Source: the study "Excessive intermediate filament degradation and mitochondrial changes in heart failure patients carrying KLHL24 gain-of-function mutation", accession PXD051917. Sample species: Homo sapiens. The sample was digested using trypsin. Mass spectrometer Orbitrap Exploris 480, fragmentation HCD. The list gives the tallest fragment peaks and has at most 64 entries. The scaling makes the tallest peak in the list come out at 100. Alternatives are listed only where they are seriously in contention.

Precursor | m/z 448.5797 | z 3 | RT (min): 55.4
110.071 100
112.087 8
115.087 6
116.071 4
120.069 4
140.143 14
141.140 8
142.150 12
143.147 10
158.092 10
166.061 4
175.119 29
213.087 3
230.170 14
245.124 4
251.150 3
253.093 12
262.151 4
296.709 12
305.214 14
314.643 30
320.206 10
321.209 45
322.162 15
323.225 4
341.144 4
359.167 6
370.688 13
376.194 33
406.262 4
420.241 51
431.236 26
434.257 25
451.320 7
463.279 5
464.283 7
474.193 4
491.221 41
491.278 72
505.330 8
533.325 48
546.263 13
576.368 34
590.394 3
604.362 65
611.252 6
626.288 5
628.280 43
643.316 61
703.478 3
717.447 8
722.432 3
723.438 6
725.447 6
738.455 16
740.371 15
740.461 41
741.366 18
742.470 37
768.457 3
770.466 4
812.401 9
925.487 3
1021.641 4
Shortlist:
1. [+304.2071]-EGIPPDQQR (confidence 99%)
Elemental formula: C51[13C]7H95N15[15N]2O19; Calculated mass: 1342.7166 Da; Backbone bonds with an ion: 7 of 8; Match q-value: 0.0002; Order not shown by the fragments: none
Interpreted peaks:
m/z 112.087: imm R-NH3
m/z 158.092: y1-NH3+
m/z 175.119: y1+
m/z 305.214: tag ion
m/z 322.162: y5++
m/z 341.144: internal PDQ
m/z 370.688: y6++
m/z 406.262: a1+
m/z 431.236: y3+
m/z 434.257: b1+
m/z 463.279: a2+
m/z 491.278: b2+
m/z 546.263: y4+
m/z 576.368: a3+
m/z 604.362: b3+
m/z 626.288: y5-NH3+
m/z 643.316: y5+
m/z 740.371: y6+